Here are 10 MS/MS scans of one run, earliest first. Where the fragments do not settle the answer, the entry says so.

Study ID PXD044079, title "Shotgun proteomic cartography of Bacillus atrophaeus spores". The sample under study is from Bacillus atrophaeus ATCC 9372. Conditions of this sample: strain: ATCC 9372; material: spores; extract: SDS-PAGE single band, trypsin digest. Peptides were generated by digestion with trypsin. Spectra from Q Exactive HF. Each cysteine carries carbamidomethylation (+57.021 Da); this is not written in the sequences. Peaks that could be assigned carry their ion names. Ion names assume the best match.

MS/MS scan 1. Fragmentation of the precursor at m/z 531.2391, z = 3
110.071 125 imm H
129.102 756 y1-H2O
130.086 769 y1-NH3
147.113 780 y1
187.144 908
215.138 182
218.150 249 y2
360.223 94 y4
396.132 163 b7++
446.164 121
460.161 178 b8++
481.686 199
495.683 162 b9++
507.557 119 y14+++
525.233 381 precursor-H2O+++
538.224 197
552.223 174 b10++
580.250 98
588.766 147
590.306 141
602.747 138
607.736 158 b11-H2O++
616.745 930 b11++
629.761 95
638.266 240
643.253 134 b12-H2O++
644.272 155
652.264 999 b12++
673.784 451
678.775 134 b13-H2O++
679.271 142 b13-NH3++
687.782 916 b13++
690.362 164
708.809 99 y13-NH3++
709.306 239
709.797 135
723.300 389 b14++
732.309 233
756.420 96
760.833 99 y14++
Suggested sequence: ASQEHAEQAIEAAAK with a calcium ion in place of two protons (+37.947 Da) (unlocalised)
Reliability: probable, 90%
Lower-ranked matches: none

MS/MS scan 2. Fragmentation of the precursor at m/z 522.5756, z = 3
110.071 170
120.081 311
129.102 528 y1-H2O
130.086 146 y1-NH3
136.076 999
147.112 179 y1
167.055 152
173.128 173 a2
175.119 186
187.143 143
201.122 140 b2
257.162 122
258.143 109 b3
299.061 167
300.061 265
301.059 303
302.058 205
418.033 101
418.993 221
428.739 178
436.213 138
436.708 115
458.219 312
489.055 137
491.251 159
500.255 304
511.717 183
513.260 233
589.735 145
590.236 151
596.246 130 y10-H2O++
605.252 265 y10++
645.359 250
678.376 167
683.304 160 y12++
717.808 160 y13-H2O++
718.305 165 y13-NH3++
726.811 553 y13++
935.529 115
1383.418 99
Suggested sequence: ISGVPIVDNNEDQK plus a calcium ion in place of two protons (+37.947 Da), site not determined
Reliability: uncertain, 40%
Lower-ranked matches: none

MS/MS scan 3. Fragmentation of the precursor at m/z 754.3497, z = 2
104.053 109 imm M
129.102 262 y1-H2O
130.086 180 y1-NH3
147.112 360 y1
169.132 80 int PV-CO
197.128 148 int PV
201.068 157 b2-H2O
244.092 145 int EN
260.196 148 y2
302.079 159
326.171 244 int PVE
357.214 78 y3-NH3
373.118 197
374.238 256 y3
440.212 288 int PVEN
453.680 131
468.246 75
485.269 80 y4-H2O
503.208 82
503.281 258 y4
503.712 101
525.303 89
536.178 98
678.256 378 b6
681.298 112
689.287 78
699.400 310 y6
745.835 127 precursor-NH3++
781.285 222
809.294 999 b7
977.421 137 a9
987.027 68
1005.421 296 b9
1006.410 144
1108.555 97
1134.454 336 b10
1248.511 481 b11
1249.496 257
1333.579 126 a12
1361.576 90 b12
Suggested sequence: M[Oxidation]AE[Dehydrated]AYNMPVENIK
Reliability: outside chance, 35%
Lower-ranked matches: MAE[Dehydrated]AYNM[Oxidation]PVENIK, outside chance, 35%
Same sequence; the site is what is uncertain.

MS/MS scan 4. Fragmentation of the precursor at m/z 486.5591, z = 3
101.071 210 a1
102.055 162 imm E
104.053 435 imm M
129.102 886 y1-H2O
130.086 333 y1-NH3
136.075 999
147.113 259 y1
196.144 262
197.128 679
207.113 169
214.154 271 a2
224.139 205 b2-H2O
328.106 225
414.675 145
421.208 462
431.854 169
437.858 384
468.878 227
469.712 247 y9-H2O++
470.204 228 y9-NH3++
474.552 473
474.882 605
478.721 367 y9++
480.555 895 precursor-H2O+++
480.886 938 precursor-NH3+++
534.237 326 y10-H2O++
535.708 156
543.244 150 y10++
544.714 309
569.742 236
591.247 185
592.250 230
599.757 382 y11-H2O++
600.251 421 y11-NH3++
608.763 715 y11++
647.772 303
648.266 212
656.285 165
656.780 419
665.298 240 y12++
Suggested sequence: QLMEDAVSSALQK, carrying a calcium ion in place of two protons (+37.947 Da) at an undetermined site
Reliability: uncertain, 40%
Lower-ranked matches: none

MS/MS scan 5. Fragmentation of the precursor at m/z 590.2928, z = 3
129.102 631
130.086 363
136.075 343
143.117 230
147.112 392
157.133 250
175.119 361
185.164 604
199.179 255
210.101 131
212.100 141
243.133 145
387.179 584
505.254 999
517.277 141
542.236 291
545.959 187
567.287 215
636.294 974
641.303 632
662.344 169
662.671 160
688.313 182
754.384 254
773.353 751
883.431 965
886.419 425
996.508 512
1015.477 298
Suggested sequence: no confident match

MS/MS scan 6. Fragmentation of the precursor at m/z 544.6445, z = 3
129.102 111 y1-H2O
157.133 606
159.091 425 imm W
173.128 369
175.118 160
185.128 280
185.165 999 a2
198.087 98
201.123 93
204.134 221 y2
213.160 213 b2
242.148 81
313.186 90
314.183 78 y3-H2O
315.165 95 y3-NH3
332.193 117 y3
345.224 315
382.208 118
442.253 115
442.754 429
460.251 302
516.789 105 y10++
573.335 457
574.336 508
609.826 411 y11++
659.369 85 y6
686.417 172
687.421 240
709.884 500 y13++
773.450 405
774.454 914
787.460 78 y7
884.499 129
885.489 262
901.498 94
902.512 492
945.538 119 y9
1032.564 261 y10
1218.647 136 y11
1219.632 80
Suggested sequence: VISIWSSAKDVIQGK as its M+1 isotope
Reliability: secure, 99%
Lower-ranked matches: none

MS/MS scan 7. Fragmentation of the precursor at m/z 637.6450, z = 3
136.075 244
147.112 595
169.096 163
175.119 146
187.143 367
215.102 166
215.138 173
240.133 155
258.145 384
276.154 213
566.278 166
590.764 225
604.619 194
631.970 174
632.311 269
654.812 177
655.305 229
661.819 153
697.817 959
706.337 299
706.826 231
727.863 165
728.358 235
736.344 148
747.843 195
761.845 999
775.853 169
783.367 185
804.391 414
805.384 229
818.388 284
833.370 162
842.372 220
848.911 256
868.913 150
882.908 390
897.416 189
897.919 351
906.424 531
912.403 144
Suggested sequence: no confident match

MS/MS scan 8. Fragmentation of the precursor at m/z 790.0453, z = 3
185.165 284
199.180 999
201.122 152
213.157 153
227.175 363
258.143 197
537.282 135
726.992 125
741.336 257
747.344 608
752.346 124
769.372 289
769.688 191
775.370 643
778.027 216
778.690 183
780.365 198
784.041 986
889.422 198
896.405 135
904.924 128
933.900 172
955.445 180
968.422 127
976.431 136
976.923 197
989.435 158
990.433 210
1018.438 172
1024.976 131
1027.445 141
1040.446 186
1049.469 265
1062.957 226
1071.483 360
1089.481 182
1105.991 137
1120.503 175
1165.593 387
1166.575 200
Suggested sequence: unassigned

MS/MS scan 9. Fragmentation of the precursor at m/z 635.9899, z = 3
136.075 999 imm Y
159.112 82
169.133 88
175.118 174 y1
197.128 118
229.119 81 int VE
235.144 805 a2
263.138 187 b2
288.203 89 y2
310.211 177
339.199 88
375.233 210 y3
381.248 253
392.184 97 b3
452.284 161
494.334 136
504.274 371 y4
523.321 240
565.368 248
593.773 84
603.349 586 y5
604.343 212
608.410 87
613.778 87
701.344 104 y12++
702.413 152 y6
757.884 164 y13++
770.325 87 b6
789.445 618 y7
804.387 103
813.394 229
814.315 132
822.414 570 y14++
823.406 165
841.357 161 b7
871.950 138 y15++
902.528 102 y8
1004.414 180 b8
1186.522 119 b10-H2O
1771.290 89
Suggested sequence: YVELQDAYISVVESLR + a sodium ion in place of a proton (+21.982 Da) (site open)
Reliability: probable, 90%
Lower-ranked matches: none

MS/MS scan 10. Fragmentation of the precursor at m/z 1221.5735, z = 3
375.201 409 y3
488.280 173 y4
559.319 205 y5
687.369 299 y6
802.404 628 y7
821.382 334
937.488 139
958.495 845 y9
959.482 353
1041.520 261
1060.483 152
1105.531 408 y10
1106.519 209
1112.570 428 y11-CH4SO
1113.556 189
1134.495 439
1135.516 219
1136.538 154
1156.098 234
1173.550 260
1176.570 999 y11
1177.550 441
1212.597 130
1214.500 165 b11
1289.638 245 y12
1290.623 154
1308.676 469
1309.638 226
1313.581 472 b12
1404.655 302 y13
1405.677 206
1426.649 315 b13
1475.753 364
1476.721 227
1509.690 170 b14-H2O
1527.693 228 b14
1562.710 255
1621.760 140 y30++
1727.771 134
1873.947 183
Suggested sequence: AKYGFDAETCAVLTSIDEQSADIAM[Oxidation]GVDQALEAR as its M+1 isotope
Reliability: probable, 90%
Lower-ranked matches: none